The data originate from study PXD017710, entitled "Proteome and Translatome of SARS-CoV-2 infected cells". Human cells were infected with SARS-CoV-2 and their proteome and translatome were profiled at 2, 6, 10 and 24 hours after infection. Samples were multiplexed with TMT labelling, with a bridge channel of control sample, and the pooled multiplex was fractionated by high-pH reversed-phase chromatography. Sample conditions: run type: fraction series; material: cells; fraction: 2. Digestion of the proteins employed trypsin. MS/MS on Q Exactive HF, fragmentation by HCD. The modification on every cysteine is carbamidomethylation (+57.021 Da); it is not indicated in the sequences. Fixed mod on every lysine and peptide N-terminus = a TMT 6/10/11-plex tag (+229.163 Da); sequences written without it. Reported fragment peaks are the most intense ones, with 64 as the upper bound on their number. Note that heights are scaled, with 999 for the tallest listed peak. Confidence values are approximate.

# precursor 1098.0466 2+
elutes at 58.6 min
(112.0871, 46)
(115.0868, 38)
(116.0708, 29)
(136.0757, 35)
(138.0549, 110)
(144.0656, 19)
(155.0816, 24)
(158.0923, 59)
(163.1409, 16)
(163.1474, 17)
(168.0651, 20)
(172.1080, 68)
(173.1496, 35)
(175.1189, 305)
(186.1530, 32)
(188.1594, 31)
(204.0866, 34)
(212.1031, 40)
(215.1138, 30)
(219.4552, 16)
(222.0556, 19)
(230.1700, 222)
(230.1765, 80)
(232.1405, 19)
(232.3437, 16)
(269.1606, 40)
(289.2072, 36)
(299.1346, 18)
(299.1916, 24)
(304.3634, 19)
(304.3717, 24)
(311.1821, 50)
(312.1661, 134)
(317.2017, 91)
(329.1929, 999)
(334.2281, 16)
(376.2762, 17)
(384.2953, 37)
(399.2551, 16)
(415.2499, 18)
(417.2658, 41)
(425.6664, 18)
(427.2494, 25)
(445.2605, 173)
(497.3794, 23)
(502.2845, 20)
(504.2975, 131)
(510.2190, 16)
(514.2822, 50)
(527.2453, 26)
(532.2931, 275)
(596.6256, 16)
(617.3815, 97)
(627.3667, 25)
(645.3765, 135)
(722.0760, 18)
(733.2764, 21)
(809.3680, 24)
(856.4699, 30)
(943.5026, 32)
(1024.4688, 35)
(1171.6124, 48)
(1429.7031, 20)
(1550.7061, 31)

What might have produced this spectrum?
SQSLPNSLDYTQTSDPGR
Confidence: 0.99
Other contenders: none found

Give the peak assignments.
112.0871 is immonium R-NH3, 136.0757 is immonium Y, 155.0816 is PG internal, 158.0923 is y1-NH3, 175.1189 is y1, 212.1031 is PN internal, 215.1138 is y2-NH3, 230.1700 is tag ion, 232.1405 is y2, 289.2072 is a1, 299.1346 is PNS internal, 311.1821 is y3-H2O, 312.1661 is y3-NH3, 317.2017 is b1, 329.1929 is y3, 417.2658 is a2, 427.2494 is b2-H2O, 445.2605 is b2, 504.2975 is a3, 514.2822 is b3-H2O, 527.2453 is PNSLD internal, 532.2931 is b3, 617.3815 is a4, 627.3667 is b4-H2O, 645.3765 is b4, 856.4699 is b6, 943.5026 is b7, 1024.4688 is y9, 1171.6124 is b9, 1550.7061 is y14

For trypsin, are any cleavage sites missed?
None.

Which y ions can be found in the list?
y1, y2, y3, y9 and y14.

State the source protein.
Regulator of microtubule dynamics protein 3 (RMDN3, Q96TC7), residues 44 to 61.